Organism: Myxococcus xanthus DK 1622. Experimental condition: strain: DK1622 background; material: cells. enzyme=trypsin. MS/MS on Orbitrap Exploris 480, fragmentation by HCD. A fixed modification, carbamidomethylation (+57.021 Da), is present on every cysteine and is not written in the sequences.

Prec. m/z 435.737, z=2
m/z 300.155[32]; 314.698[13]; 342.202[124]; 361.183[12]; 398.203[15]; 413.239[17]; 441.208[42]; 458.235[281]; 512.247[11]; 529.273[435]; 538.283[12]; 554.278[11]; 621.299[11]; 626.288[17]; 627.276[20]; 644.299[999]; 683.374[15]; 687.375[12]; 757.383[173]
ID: LLDAPEGR 0.99
Share of listed intensity explained: 96%; Protein: Methyltransferase domain-containing protein (MXAN_7068, Q1CWP2); Location: 182-189; Species: Myxococcus xanthus; Measured neutral mass: 869.459 Da; Order not fixed by the main ion series: E6-R8
Fragment assignments: 644.299 [y6]; 529.273 [y5]; 458.235 [y4]; 757.383 [y7]; 342.202 [b3]; 441.208 [y4-NH3]; 300.155 [internal LDA]; 627.276 [y6-NH3]; 413.239 [b4]; 626.288 [y6-H2O]; 361.183 [y3]; 512.247 [y5-NH3]